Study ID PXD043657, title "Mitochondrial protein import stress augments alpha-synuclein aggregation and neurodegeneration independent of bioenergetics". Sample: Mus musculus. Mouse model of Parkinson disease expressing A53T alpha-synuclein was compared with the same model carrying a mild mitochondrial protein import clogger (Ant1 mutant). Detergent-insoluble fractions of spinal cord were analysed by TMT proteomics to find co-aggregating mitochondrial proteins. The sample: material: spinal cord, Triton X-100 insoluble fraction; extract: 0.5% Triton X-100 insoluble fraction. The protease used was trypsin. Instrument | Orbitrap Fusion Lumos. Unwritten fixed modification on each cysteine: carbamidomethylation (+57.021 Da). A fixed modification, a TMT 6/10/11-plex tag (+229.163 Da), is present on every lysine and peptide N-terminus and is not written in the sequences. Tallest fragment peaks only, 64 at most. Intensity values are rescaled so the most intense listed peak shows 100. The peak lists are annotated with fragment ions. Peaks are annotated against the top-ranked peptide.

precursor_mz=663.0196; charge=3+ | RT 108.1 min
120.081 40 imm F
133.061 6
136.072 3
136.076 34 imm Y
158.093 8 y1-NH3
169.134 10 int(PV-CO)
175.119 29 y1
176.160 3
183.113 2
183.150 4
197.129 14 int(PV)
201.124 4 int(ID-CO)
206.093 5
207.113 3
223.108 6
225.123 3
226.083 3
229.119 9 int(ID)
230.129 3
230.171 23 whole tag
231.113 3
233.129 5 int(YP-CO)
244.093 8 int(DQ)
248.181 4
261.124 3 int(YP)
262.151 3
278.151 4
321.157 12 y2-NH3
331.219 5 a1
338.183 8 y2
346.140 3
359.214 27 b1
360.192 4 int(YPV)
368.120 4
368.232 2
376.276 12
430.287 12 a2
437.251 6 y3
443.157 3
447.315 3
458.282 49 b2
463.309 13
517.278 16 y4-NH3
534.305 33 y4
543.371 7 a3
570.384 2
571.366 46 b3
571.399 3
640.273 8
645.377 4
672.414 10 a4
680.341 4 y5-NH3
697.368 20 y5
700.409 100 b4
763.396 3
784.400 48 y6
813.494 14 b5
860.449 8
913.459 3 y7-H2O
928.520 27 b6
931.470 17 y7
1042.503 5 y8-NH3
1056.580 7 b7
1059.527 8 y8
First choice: EVIEIDQFSYPVYR, 99%
Modified residues: only the fixed ones; Elemental formula: C90[13C]4H140N19[15N]O27; Calculated mass: 1986.0301 Da; Cleavages seen: 13 of 13; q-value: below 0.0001; Protein: RCC1 and BTB domain-containing protein 1 (Rcbtb1, Q6NXM2); Residues: 409-422; Species: Mus musculus; Neutral mass: 1986.037 Da